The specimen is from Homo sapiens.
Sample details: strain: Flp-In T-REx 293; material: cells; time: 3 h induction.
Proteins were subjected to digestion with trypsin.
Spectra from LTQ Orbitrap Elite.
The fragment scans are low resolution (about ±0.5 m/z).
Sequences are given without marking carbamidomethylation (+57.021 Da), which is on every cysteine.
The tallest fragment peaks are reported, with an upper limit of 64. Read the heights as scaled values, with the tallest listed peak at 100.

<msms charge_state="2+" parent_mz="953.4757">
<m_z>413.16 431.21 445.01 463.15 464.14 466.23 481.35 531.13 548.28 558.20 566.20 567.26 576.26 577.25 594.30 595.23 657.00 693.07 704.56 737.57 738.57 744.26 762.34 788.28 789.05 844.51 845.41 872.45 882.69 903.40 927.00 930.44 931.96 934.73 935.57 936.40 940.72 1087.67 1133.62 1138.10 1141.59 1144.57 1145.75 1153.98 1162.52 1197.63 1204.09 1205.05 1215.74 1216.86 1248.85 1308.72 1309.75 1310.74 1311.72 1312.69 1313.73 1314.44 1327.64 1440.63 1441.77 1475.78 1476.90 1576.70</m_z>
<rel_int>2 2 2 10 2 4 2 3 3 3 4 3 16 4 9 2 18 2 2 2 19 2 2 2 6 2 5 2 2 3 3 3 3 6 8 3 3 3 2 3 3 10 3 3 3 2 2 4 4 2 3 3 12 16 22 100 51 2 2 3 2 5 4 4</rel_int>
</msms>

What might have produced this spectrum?
TDITYPAGFM[Oxidation]DVISIDK[Label:2H(4)] (confident, 99%)

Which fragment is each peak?
- 413.16: b4-18
- 431.21: b4
- 466.23: y4
- 566.20: a5
- 576.26: b5-18
- 577.25: b5-18 M+1
- 594.30: b5
- 595.23: b5 M+1
- 657.00: y12^2
- 738.57: y13^2
- 744.26: b7-18
- 762.34: b7
- 789.05: y14^2
- 845.41: y15^2
- 1087.67: y9
- 1144.57: y10
- 1145.75: y10 M+1
- 1197.63: y11-18
- 1215.74: y11
- 1216.86: y11 M+1
- 1309.75: b12-18
- 1312.69: y12
- 1313.73: y12 M+1
- 1327.64: b12
- 1440.63: b13
- 1441.77: b13 M+1
- 1475.78: y13
- 1476.90: y13 M+1
- 1576.70: y14

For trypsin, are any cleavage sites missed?
No, none.